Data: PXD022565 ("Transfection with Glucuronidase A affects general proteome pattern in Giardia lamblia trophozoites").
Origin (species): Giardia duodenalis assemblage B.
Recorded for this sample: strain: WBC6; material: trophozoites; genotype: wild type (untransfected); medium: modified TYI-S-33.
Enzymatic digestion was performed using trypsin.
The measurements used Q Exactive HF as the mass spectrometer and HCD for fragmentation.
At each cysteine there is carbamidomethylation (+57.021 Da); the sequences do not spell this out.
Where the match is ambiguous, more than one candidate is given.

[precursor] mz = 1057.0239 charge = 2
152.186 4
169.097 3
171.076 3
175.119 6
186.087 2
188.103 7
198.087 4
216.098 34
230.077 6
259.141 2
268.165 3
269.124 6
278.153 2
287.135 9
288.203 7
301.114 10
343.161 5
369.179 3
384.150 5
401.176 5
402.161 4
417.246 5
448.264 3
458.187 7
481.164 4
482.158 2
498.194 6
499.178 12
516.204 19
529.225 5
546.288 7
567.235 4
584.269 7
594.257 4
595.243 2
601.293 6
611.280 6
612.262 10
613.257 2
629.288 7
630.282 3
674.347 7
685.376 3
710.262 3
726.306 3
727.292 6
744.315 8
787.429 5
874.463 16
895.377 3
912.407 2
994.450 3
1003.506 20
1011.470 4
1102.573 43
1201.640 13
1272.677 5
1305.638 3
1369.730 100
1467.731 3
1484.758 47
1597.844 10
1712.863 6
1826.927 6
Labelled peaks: y1 at 175.12, y2 at 288.20, y3 at 417.25, y4 at 546.29, y5 at 674.35, y6 at 787.43, y7 at 874.46, y8 at 1003.51, y9 at 1102.57, y10 at 1201.64, y11 at 1272.68, y12 at 1369.73, y12++ at 685.38, y13 at 1484.76, y14 at 1597.84, y15 at 1712.86, y16 at 1826.93, b2 at 216.10, b3 at 287.14, b4 at 401.18, b5 at 516.20, b6 at 629.29, b7 at 744.32, b9 at 912.41, b10 at 1011.47, y13-NH3 at 1467.73, b2-H2O at 198.09, b3-H2O at 269.12, b4-NH3 at 384.15, b5-H2O at 498.19, b5-NH3 at 499.18, b6-H2O at 611.28, b6-NH3 at 612.26, b7-H2O at 726.31, b7-NH3 at 727.29, b9-NH3 at 895.38, b10-NH3 at 994.45, a2 at 188.10, a3 at 259.14, a6 at 601.29, internal-PA at 169.10, internal-AN at 186.09, internal-ND at 230.08, internal-PAV at 268.17, internal-AND at 301.11, internal-NDI at 343.16, internal-TAND at 402.16, internal-NDID at 458.19
Candidates:
* NTANDIDPAVVESLQEELR - confident, 99%
PTMs: none; Calculated monoisotopic mass: 2112.0335 Da; Precursor error: -0.1 ppm; Bond coverage: 17 of 18; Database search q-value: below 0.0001; Protein match: Axoneme-associated protein GASP-180 (QR46_0643, A0A132NZ22); Residues: 1506-1524; Protein's organism: Giardia duodenalis